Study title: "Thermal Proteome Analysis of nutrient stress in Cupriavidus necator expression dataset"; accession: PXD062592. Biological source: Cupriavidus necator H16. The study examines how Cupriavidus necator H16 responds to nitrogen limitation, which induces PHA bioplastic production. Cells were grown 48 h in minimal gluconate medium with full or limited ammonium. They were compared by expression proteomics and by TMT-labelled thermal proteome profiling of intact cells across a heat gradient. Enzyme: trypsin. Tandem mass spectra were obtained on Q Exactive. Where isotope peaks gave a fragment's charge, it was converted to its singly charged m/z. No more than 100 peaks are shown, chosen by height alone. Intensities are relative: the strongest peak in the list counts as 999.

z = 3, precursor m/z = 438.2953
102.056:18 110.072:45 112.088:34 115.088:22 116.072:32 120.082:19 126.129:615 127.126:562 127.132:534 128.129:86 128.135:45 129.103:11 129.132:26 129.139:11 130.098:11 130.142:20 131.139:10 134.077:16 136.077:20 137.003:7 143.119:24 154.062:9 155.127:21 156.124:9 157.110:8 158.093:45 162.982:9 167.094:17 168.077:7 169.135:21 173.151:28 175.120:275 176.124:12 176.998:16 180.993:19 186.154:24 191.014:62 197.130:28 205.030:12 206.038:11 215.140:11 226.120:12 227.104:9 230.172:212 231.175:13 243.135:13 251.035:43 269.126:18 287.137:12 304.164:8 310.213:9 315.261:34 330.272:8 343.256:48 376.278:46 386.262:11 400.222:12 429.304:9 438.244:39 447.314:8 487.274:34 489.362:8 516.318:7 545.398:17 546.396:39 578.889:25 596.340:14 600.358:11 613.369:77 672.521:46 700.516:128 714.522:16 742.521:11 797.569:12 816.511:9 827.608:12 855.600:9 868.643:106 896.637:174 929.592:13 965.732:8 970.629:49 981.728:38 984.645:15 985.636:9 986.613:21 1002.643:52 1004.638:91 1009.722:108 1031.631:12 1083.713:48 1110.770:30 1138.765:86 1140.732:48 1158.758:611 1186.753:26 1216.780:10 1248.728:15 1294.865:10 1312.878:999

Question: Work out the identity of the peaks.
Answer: y1 (175.12), y2 (304.16), y4 (516.32), y5 (613.37), y6 (970.63), b1 (343.26), b2 (700.52), b3 (797.57), b4 (896.64), b5 (1009.72), b6 (1138.77), y1-H2O (157.11), y1-NH3 (158.09), y2-NH3 (287.14), y3-NH3 (400.22), y5-NH3 (596.34), a1 (315.26), a2 (672.52), a4 (868.64), a5 (981.73), a6 (1110.77), prec (1312.88), internal PVL (310.21), imm(E) (102.06), imm(R-NH3) (112.09), cleaved tag (230.17), reporter ion (126.13), reporter ion (127.13), reporter ion (127.13), reporter ion (128.13), reporter ion (128.14), reporter ion (129.13), reporter ion (129.14), reporter ion (130.14), reporter ion (131.14), y1 iso1 (176.12), cleaved tag iso1 (231.18)

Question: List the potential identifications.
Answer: (+229.16)-LK(+229.16)PVLER - almost certain

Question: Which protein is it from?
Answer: serine-type D-Ala-D-Ala carboxypeptidase (dac, Q0KEW8), residues 336 to 342.

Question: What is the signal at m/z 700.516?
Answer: m/z 700.516 is b2: the first 2 residues (LK), charge 1+.

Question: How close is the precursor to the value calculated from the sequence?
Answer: Computed m/z 438.2954, giving -0.3 ppm error.

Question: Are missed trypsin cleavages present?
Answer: No.